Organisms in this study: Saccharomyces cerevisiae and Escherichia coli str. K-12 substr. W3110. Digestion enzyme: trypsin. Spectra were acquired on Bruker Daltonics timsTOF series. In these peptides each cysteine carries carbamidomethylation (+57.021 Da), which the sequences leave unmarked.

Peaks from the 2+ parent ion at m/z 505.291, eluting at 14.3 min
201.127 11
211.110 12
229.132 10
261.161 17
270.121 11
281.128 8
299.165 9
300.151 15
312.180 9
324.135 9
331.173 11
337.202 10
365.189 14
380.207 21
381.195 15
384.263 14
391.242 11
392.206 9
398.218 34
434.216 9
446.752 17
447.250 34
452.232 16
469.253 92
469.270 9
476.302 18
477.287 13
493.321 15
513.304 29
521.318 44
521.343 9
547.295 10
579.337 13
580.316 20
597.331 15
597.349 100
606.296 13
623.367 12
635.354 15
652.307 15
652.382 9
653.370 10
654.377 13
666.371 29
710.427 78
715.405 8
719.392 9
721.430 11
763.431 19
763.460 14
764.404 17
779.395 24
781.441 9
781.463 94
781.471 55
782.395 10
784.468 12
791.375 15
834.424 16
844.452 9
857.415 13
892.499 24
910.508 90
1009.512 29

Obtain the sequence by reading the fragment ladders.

The precursor at m/z 505.291 with charge 2+ has a neutral mass of 1008.567 Da.

y fragments, read from the C-terminus, starting with one water and one proton (19.018):
y? 398.218: +379.200 = a gap (residues unknown)
y? 469.253: +71.035 = A
y? 597.349: +128.096 = K
y? 710.427: +113.078 = L/I
y? 781.471: +71.044 = A
y? 910.508: +129.037 = E
The whole peptide (MH+) lies 99.07 above the last y ion, matching V

So far the sequence reads VEALKA[gap 379.200], with masses in place of the unread parts. L stands for leucine or isoleucine, which have the same mass.

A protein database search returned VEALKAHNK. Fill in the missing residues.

379.200 = HNK (calculated 379.197)
Whole peptide: calculated 1008.572 Da, measured 1008.567.

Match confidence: near certain, 99%
Labelled peaks:
y3: 398.22
y4: 469.25
y5: 597.35
y6: 710.43
y7: 781.47
y7²⁺: 391.24
y8: 910.51
b3: 300.15
y3-H2O: 380.21
y3-NH3: 381.20
y4-NH3: 452.23
y5-NH3: 580.32
y8-H2O: 892.50
y8-H2O²⁺: 446.75
y8-NH3²⁺: 447.25
b2-H2O: 211.11
a2: 201.13
internal ALKA: 384.26